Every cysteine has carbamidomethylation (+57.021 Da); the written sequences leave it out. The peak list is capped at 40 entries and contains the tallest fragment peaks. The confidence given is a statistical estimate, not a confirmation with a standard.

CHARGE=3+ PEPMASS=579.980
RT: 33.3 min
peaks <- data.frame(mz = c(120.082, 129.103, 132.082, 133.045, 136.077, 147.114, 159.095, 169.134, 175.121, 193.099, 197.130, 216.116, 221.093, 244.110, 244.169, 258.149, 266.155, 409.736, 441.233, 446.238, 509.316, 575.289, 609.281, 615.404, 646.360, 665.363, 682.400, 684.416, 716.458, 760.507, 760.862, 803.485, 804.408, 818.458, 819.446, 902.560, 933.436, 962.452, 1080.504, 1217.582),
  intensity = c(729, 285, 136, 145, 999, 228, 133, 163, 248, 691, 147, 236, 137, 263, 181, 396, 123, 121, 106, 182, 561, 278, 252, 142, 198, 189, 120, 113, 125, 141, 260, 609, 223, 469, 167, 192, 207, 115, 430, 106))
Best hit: GWEYGITIPPDHKPK [90%]
Modified residues: none | Calculated monoisotopic mass: 1736.8886 Da | Bonds covered: 5 of 14 | Protein: Myoferlin (MYOF, Q9NZM1) | Protein positions: 992-1006 | Measured neutral mass: 1736.918 Da | Stretches of unproven order: G1-W2, E3-I8, P9-D11, H12-K13
Ion assignments: 147.114 is y1; 244.169 is y2; 509.316 is y4; 818.458 is y7; 409.736 is y7 2+; 244.110 is b2; 129.103 is y1-H2O; 216.116 is a2; 136.077 is Y immonium; 159.095 is W immonium

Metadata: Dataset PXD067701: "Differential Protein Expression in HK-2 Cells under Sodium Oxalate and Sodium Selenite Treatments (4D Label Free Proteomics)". Source species: Homo sapiens. Conditions of this sample: strain: HK-2; material: cells. Peptides were generated by digestion with trypsin. Instrument: Q Exactive, HCD.